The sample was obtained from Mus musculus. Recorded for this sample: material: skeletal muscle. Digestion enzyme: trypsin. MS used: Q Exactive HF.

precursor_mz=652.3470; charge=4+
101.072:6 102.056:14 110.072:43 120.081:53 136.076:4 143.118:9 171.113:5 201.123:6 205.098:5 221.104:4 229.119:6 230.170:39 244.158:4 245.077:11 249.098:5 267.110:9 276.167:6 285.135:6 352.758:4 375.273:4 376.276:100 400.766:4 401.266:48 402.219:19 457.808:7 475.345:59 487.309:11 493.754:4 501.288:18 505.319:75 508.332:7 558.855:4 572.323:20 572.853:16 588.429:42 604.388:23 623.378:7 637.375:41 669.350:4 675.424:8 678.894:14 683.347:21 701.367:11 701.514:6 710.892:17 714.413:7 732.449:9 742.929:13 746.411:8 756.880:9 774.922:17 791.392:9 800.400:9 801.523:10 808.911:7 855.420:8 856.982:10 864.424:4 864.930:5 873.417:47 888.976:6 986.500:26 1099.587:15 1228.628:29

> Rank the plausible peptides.
[TMT6plex]-GDVAEGDLIEHFSQFGAVEK[TMT6plex] (confident, 99%)

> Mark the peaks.
Imm-Q (101.07) | Imm-E (102.06) | Imm-H (110.07) | Imm-F (120.08) | int VA-CO (143.12) | int VA (171.11) | int DL-CO (201.12) | int FG (205.10) | int DL (229.12) | whole tag (230.17) | y2-H2O²⁺ (244.16) | int EH-H2O (249.10) | int EH (267.11) | int HF (285.14) | y1 (376.28) | b2 (402.22) | y2-H2O (487.31) | b3 (501.29) | y2 (505.32) | b4 (572.32) | y3 (604.39) | y4 (675.42) | b11²⁺ (683.35) | b5 (701.37) | y5 (732.45) | b12²⁺ (756.88) | b13-H2O²⁺ (791.39) | b13²⁺ (800.40) | b14²⁺ (864.42) | b14²⁺ isotope (864.93) | b7 (873.42) | b8 (986.50) | b9 (1099.59) | b10 (1228.63)

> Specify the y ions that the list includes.
y1, y2, y3, y4 and y5.

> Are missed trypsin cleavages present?
No, none.

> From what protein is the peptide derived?
Heterogeneous nuclear ribonucleoprotein A0 (Hnrnpa0, Q9CX86), residues 107 to 126.

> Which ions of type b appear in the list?
b2, b3, b4, b5, b7, b8, b9, b10, b11, b12, b13 and b14.